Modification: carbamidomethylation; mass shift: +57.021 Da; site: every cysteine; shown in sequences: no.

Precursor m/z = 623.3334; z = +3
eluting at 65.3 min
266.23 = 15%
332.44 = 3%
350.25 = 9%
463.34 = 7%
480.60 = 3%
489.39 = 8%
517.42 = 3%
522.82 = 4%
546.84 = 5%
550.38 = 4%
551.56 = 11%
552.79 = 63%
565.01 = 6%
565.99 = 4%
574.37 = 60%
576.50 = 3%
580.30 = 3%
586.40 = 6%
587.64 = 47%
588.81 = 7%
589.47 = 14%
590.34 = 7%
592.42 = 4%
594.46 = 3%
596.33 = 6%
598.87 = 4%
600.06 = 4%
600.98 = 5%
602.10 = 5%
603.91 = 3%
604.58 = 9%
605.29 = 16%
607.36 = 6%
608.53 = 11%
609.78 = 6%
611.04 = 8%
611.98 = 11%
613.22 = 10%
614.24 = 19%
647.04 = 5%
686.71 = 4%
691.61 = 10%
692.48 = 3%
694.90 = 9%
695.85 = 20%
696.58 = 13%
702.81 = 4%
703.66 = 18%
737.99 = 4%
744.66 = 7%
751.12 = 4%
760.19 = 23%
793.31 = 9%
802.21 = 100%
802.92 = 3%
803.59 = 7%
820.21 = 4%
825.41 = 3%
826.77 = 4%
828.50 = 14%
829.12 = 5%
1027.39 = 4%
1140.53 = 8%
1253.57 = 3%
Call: VIHIIDTNEHSEVDLK[Label:13C(6)] [very strong]
Chemical formula: C75[13C]6H132N22O28; Explained intensity: 42%; Backbone bonds with an ion: 8 of 15; Protein match: Ethanolamine kinase (EKI1, Q03764); Residues: 43-58; Taxon: Saccharomyces cerevisiae; Neutral mass: 1866.978 Da; Stretches of unproven order: V1-I2, T7-H10, S11-V13, L15-K16
Peak identities: 266.23 (y2+); 696.58 (y6+); 589.47 (y10++); 647.04 (y11++); 703.66 (y12++); 760.19 (y13++); 828.50 (y14++); 552.79 (y14+++); 350.25 (b3+); 576.50 (b5+); 691.61 (b6+); 744.66 (b13++); 802.21 (b14++); 592.42 (y5-NH3+); 692.48 (b6+ isotope)

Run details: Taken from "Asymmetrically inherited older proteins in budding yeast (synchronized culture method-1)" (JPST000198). The material is from Saccharomyces cerevisiae. Sample details: material: mother cells; treatment: alpha-factor synchronization; time: one cell cycle after G1 release; fraction: fraction 6. Digestion enzyme: trypsin. For these measurements the instrument was LTQ Orbitrap. The fragment scans are low resolution (about ±0.5 m/z).